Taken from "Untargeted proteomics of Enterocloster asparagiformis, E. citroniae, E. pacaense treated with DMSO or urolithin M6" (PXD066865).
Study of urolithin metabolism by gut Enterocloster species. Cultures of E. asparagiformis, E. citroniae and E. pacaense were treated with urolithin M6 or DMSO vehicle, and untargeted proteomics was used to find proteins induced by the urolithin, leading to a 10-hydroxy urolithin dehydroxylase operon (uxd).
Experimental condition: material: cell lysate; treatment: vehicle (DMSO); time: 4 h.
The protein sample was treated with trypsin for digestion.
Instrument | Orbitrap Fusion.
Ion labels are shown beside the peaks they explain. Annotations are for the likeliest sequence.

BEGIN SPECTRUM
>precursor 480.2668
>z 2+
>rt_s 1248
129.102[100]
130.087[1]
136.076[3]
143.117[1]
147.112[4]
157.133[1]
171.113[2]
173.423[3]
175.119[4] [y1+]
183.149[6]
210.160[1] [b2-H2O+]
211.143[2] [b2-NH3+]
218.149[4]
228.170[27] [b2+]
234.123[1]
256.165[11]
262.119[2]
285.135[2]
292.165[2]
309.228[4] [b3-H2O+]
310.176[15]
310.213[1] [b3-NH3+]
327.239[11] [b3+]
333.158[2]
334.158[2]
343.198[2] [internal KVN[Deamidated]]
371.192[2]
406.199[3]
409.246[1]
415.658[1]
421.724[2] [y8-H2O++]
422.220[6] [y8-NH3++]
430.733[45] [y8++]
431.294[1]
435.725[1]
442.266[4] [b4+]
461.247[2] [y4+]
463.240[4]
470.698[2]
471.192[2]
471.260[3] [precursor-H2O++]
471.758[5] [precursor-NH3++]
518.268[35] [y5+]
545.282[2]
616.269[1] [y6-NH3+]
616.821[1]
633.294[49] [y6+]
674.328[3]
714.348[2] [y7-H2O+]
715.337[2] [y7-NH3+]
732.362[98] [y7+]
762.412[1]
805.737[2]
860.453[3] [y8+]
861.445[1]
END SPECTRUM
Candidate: VKVN[Deamidated]GGTQR, probability 99%
Mods: deamidation on N4 | Molecular formula: C39H70N14O14 | Theoretical neutral mass: 958.5196 Da | Mass error: -0.6 ppm | Bonds covered: 6 of 8 | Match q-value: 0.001